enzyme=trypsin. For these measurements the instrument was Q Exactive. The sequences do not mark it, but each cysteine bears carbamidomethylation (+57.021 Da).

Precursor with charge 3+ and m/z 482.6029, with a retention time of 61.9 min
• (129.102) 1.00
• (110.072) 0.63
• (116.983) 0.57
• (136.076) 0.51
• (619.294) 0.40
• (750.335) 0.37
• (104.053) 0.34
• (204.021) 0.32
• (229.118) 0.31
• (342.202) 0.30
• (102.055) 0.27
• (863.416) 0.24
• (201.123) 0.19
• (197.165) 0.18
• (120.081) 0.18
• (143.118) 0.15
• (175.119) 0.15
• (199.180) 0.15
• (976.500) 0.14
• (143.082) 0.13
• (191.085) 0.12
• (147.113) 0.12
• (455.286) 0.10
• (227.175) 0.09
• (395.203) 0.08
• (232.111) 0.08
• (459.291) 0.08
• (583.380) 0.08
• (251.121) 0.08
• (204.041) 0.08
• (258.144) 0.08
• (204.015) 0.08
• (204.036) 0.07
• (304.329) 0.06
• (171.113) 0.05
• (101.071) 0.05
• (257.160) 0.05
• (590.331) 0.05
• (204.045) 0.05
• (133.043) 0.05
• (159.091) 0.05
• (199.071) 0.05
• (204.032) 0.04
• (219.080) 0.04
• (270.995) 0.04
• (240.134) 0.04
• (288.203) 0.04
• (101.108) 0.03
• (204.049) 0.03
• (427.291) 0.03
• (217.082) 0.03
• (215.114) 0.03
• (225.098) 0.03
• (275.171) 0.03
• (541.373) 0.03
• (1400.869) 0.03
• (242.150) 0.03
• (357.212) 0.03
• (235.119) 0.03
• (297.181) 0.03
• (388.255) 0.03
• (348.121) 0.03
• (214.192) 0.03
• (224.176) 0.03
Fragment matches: 175.12 y1; 395.20 y3; 619.29 y5; 750.34 y6; 863.42 y7; 976.50 y8; 357.21 b3; 583.38 b5; 215.11 y2-NH3; 224.18 b2-H2O; 101.11 a1; 214.19 a2; 342.20 int IDI; 455.29 int IDIL; 104.05 immonium M; 110.07 immonium H; 136.08 immonium Y
Best match: KIDILIMHSYGR (70%) / KIDLLIMHSYGR (30%)
Precursor neutral mass: 1444.787 Da